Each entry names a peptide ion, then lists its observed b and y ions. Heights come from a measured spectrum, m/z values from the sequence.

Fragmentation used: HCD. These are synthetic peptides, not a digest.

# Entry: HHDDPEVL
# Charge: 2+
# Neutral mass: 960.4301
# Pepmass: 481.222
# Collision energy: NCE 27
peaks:
(132.102 22) (y_1)
(231.170 19) (y_2)
(253.093 2) (b_4²⁺)
(275.125 13) (b_2)
(301.620 5) (b_5²⁺)
(366.141 25) (b_6²⁺)
(390.152 2) (b_3)
(415.675 4) (b_7²⁺)
(505.179 28) (b_4)
(602.232 6) (b_5)
(731.274 100) (b_6)
(830.343 19) (b_7)

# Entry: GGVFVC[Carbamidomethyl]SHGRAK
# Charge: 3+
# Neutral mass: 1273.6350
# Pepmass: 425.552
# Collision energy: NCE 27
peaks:
(115.050 2) (b_2)
(147.113 1) (y_1)
(214.119 6) (b_3)
(218.150 1) (y_2)
(284.669 1) (y_5²⁺)
(328.185 1) (y_6²⁺)
(361.187 1) (b_4)
(374.251 1) (y_3)
(408.201 19) (y_7²⁺)
(422.692 1) (b_8²⁺)
(431.272 4) (y_4)
(457.735 34) (y_8²⁺)
(531.269 100) (y_9²⁺)
(568.331 3) (y_5)
(580.803 8) (y_10²⁺)
(609.314 1) (y_11²⁺)
(655.363 6) (y_6)
(815.394 8) (y_7)
(844.377 1) (b_8)
(914.463 1) (y_8)

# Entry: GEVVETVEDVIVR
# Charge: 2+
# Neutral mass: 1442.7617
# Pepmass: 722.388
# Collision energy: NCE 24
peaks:
(175.119 11) (y_1)
(187.071 27) (b_2)
(274.187 13) (y_2)
(286.140 96) (b_3)
(385.208 34) (b_4)
(387.271 16) (y_3)
(415.243 1) (y_7²⁺)
(465.766 2) (y_8²⁺)
(486.340 9) (y_4)
(514.251 18) (b_5)
(530.288 3) (y_9²⁺)
(579.822 9) (y_10²⁺)
(601.367 19) (y_5)
(615.298 13) (b_6)
(629.356 6) (y_11²⁺)
(714.367 6) (b_7)
(730.409 65) (y_6)
(829.478 43) (y_7)
(843.409 2) (b_8)
(930.525 86) (y_8)
(958.436 2) (b_9)
(1057.505 3) (b_10)
(1059.568 100) (y_9)
(1158.636 39) (y_10)
(1170.589 2) (b_11)
(1257.705 4) (y_11)
(1269.657 1) (b_12)

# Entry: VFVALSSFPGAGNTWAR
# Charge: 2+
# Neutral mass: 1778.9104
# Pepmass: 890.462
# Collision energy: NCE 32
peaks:
(175.119 7) (y_1)
(246.156 3) (y_2)
(247.144 38) (b_2)
(346.213 20) (b_3)
(417.250 12) (b_4)
(432.235 2) (y_3)
(465.233 4) (y_9²⁺)
(530.334 4) (b_5)
(533.283 2) (y_4)
(538.767 1) (y_10²⁺)
(617.366 1) (b_6)
(647.326 1) (y_5)
(704.347 5) (y_6)
(775.385 2) (y_7)
(832.406 5) (y_8)
(929.459 100) (y_9)
(1005.540 1) (b_10)
(1076.527 28) (y_10)
(1163.559 27) (y_11)
(1247.642 1) (b_13)
(1250.591 35) (y_12)
(1363.675 12) (y_13)
(1434.712 10) (y_14)
(1533.781 3) (y_15)
(1534.769 3) (b_15)

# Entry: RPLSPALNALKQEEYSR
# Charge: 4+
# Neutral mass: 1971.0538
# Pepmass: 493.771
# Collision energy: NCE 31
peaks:
(175.119 4) (y_1)
(213.111 1) (y_3²⁺)
(254.161 4) (b_2)
(276.169 7) (b_5²⁺)
(311.687 2) (b_6²⁺)
(367.245 11) (b_3)
(368.229 4) (b_7²⁺)
(406.183 1) (y_6²⁺)
(425.214 15) (y_3)
(454.277 40) (b_4)
(460.769 3) (b_9²⁺)
(470.230 19) (y_7²⁺)
(506.935 5) (y_13³⁺)
(526.772 19) (y_8²⁺)
(551.330 2) (b_5)
(554.257 12) (y_4)
(562.291 23) (y_9²⁺)
(619.312 62) (y_10²⁺)
(622.367 100) (b_6)
(675.854 25) (y_11²⁺)
(683.299 17) (y_5)
(709.909 1) (b_13²⁺)
(711.373 7) (y_12²⁺)
(735.451 16) (b_7)
(759.899 4) (y_13²⁺)
(811.358 38) (y_6)
(849.494 3) (b_8)
(920.531 1) (b_9)
(939.453 19) (y_7)
(1052.537 6) (y_8)
(1123.574 2) (y_9)
(1237.617 1) (y_10)

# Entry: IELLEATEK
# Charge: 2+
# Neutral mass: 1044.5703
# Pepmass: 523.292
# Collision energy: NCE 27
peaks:
(147.113 2) (y_1)
(243.134 79) (b_2)
(276.155 2) (y_2)
(345.687 1) (y_6²⁺)
(356.218 15) (b_3)
(377.203 4) (y_3)
(402.229 4) (y_7²⁺)
(448.240 9) (y_4)
(466.750 1) (y_8²⁺)
(469.302 2) (b_4)
(577.283 21) (y_5)
(598.345 1) (b_5)
(669.382 1) (b_6)
(690.367 34) (y_6)
(770.429 1) (b_7)
(803.451 100) (y_7)
(899.472 1) (b_8)
(932.494 29) (y_8)

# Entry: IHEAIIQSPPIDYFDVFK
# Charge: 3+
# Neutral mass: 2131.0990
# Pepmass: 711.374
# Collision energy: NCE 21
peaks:
(147.113 1) (y_1)
(251.150 2) (b_2)
(294.181 2) (y_2)
(339.203 2) (b_6²⁺)
(380.193 1) (b_3)
(393.250 1) (y_3)
(403.232 8) (b_7²⁺)
(446.748 9) (b_8²⁺)
(451.230 2) (b_4)
(467.221 1) (y_7²⁺)
(495.274 4) (b_9²⁺)
(508.277 1) (y_4)
(543.801 1) (b_10²⁺)
(564.314 11) (b_5)
(572.290 2) (y_9²⁺)
(600.343 1) (b_11²⁺)
(620.816 100) (y_10²⁺)
(655.345 2) (y_5)
(657.856 1) (b_12²⁺)
(664.332 14) (y_11²⁺)
(677.398 10) (b_6)
(728.361 1) (y_12²⁺)
(739.388 1) (b_13²⁺)
(784.903 1) (y_13²⁺)
(805.457 9) (b_7)
(818.408 2) (y_6)
(870.436 1) (b_15²⁺)
(892.489 24) (b_8)
(919.970 1) (b_16²⁺)
(933.435 4) (y_7)
(1046.519 2) (y_8)
(1143.572 14) (y_9)
(1240.625 10) (y_10)
(1327.657 5) (y_11)
(1455.715 1) (y_12)

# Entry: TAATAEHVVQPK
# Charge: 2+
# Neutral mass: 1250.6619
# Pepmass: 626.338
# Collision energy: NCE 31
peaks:
(147.113 17) (y_1)
(173.092 26) (b_2)
(244.129 7) (b_3)
(244.166 100) (y_2)
(354.214 7) (y_6²⁺)
(372.224 8) (y_3)
(471.293 5) (y_4)
(504.777 15) (y_9²⁺)
(540.296 26) (y_10²⁺)
(575.814 12) (y_11²⁺)
(707.420 10) (y_6)
(836.462 8) (y_7)
(880.452 11) (b_9)
(907.500 11) (y_8)
(1008.511 30) (b_10)
(1079.584 12) (y_10)